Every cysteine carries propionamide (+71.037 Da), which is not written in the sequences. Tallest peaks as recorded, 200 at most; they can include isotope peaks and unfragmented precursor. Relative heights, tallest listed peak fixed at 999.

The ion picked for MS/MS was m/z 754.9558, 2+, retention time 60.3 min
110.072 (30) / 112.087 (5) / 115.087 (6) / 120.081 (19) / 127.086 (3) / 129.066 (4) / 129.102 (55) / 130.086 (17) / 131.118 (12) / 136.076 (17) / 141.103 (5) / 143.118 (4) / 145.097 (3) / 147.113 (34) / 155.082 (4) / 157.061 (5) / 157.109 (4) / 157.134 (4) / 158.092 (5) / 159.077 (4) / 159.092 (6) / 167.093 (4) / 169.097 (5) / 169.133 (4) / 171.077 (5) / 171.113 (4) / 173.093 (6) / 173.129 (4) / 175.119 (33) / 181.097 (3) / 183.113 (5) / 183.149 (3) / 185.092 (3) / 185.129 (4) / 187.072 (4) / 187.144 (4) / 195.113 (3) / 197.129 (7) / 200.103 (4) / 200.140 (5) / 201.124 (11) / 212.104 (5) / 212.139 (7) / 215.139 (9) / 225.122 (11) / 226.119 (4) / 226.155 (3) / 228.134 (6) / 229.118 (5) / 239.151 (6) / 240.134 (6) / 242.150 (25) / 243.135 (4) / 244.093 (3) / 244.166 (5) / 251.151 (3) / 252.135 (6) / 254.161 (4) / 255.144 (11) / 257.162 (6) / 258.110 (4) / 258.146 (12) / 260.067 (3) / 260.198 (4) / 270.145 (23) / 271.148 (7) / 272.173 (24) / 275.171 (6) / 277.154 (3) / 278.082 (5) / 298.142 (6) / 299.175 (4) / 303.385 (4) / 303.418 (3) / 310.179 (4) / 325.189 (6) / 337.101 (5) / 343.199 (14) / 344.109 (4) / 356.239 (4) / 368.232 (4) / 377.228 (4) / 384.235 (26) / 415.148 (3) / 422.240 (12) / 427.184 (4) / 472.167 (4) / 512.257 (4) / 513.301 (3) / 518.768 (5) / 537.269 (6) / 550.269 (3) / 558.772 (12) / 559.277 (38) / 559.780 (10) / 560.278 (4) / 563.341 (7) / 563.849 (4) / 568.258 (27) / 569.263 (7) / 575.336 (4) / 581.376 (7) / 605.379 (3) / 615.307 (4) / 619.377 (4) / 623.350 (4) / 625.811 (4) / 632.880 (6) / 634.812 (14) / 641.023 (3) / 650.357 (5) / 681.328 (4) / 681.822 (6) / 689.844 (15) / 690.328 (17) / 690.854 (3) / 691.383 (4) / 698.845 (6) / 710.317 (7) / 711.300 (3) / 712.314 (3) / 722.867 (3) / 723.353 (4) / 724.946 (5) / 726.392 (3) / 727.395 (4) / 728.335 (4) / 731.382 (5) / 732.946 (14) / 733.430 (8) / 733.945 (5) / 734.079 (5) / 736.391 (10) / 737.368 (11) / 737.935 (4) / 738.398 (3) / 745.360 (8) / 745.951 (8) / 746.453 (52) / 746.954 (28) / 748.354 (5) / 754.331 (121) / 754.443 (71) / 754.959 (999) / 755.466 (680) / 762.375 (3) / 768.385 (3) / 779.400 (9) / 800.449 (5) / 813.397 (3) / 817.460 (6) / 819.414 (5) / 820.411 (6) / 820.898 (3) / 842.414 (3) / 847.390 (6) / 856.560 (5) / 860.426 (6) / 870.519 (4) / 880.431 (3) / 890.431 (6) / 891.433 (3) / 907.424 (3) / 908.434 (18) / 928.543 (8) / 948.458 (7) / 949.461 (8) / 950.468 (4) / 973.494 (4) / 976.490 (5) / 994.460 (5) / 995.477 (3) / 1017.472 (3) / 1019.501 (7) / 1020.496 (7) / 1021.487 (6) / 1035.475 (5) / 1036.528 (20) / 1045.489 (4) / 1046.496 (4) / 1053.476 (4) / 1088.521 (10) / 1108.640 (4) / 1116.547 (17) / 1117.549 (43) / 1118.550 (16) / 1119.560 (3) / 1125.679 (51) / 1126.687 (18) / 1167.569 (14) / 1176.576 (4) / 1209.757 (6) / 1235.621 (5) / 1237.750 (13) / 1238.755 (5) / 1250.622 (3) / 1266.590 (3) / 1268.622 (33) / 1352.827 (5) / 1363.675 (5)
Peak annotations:
* 175.119 = y1 +R
* 272.173 = y2 +P
* 581.376 = y5 +PVL
* 1125.679 = y10
* 563.341 = y10(2+)
* 129.066 = b2 +GA
* 228.134 = b3 +V
* 384.235 = b4 +R
* 800.449 = b8
* 928.543 = b9 +K
* 513.301 = b10(2+) +P
* 1237.750 = b12 +VL
* 619.377 = b12(2+)
* 157.109 = y1-H2O
* 158.092 = y1-NH3
* 254.161 = y2-H2O
* 255.144 = y2-NH3
* 368.232 = y3-NH3
* 1108.640 = y10-NH3
* 632.880 = y11-NH3(2+)
* 200.140 = a3
* 356.239 = a4
* 745.951 = precursor-H2O(2+)
* 746.453 = precursor-NH3(2+)
* 754.959 = precursor(2+)
* 252.135 = PTA-H2O internal
* 270.145 = PTA internal
* 112.087 = imm R-NH3
* 120.081 = imm F
* 271.148 = PTA internal isotope
* 746.954 = precursor-NH3(2+) isotope
* 755.466 = precursor(2+) isotope
* 1126.687 = y10 isotope
* 1238.755 = b12 isotope
Candidate: GAVRPTAFKPVLPR
Match confidence: high
Runners-up: none found
Mods: none
Molecular formula: C70H117N21O16
Intensity explained: 60%
Backbone bonds with an ion: 8 of 13
Protein match: Leucine zipper putative tumor suppressor 1 (LZTS1, Q9Y250)
Residues: 120-133
Stretches of unproven order: G1-A2, P5-F8, V11-L12

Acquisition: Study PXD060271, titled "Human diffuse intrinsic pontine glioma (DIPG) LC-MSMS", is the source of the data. The specimen is from Homo sapiens. Proteolytic enzyme: trypsin. Mass spectrometer: Q Exactive HF. Fragmentation method: HCD.